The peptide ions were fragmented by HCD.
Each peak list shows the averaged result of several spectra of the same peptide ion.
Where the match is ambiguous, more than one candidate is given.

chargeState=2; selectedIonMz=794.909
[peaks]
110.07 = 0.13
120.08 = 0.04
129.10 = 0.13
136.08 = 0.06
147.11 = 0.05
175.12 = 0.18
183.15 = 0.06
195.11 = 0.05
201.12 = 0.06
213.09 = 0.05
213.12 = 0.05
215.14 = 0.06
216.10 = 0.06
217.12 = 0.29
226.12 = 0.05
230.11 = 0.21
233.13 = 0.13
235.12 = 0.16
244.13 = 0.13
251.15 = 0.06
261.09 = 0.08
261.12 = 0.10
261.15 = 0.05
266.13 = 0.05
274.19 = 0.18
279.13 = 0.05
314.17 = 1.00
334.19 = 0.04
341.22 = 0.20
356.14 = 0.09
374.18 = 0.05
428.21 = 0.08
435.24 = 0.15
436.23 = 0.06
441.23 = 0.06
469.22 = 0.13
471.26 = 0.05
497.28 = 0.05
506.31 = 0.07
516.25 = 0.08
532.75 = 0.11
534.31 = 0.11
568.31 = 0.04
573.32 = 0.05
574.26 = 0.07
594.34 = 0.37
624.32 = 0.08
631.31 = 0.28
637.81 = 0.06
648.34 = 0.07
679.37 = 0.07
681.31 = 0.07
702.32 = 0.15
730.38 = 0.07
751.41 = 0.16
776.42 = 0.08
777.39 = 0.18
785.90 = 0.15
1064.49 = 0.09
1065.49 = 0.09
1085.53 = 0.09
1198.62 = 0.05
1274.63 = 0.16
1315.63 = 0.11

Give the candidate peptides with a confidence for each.
EMIISEVRNNEVR (99%)

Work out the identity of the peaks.
175.12 y_1, 274.19 y_2, 631.31 y_5, 730.38 y_12(2+), 261.09 b_2, 374.18 b_3, 1315.63 b_11, 435.24 y_7-NH3(2+), 1085.53 y_9-NH3, 1198.62 y_10-NH3, 785.90 precursor-H2O(2+)

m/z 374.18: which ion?
m/z 374.18 is identified as b_3, representing the first 3 residues (EMI), charge 1+.

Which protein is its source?
Chaperone SurA (surA, P0ABZ6), residues 135 to 147.

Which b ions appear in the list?
b2, b3 and b11.